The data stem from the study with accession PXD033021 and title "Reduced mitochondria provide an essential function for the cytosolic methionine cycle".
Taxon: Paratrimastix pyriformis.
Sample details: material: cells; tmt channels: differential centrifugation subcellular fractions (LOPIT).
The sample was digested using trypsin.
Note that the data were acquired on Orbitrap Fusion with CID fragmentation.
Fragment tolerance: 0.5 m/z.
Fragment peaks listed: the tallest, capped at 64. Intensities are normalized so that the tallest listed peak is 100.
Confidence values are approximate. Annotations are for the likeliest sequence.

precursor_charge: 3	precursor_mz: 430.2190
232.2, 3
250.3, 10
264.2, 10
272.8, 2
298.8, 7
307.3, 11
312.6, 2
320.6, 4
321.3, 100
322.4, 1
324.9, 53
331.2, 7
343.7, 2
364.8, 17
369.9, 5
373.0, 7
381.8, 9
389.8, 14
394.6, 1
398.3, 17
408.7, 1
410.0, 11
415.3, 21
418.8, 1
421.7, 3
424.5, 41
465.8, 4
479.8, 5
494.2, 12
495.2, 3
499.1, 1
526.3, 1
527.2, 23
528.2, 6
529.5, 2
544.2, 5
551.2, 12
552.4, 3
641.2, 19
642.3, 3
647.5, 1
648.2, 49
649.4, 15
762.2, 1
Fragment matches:
232.2,y2
331.2,y3
494.2,y4
551.2,y5
648.2,y6
324.9,y6^2
381.8,y7^2
527.2,b2
264.2,b2^2
641.2,b3
321.3,b3^2
369.9,b4^2
398.3,b5^2
479.8,b6^2
495.2,y4 isotope
528.2,b2 isotope
552.4,y5 isotope
642.3,b3 isotope
649.4,y6 isotope
Proposed sequence: [TMT6plex]-C[Carbamidomethyl]HNPGYVGR (prob. 99%)
Formula: C52[13C]4H86N17[15N]O15S; Calculated monoisotopic mass: 1287.6345 Da; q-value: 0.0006; Neutral mass: 1287.635 Da; Termini: one end was not made by the enzyme; Order taken from the database: C1-H2, G8-R9